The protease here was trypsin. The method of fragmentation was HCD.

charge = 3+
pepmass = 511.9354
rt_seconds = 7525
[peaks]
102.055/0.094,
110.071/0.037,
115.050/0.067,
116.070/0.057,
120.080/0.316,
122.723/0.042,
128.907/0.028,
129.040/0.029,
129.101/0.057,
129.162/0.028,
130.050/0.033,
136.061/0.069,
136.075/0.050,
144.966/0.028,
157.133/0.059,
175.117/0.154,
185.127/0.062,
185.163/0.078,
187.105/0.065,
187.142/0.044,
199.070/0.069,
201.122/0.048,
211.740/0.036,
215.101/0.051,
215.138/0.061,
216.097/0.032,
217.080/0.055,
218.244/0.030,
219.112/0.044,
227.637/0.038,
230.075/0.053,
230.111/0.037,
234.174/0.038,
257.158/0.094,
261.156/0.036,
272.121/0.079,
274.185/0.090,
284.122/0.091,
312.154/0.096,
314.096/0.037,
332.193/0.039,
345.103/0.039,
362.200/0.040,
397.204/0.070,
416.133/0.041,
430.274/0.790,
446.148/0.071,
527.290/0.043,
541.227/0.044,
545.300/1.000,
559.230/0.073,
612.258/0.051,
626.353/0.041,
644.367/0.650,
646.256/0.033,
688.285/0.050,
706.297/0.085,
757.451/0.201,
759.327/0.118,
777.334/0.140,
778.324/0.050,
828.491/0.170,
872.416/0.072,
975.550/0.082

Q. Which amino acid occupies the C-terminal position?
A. R = arginine.

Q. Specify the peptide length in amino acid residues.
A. Number of residues: 15.

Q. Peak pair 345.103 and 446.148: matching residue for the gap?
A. The gap comes to 101.045. The residue that fits is threonine (T), residue mass 101.048.

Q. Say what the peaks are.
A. 115.050 = b_2, 120.080 = F immonium, 157.133 = int(AL-CO), 175.117 = y_1, 185.127 = int(AL), 187.105 = int(VD-CO), 187.142 = int(TL-CO), 199.070 = int(DT-H2O), 215.101 = int(VD), 215.138 = int(TL), 217.080 = int(DT), 219.112 = int(FA), 230.075 = b_3, 257.158 = y_2-NH3, 261.156 = int(LF), 272.121 = int(VDG), 274.185 = y_2, 332.193 = int(LFA), 345.103 = b_4, 430.274 = y_4, 446.148 = b_5, 527.290 = y_5-H2O, 541.227 = b_6-H2O, 545.300 = y_5, 559.230 = b_6, 626.353 = y_6-H2O, 644.367 = y_6, 688.285 = b_7-H2O, 706.297 = b_7, 757.451 = y_7, 759.327 = b_8-H2O, 777.334 = b_8, 828.491 = y_8, 872.416 = b_9-H2O, 975.550 = y_9

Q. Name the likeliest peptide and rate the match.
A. GGDDTLFALVDGVVR
Probability correct: 99%
Next best: nothing close

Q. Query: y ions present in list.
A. y1, y2, y4, y5, y6, y7, y8 and y9.

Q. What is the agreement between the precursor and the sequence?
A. From the calculated m/z, 511.9351, an error of +0.6 ppm follows.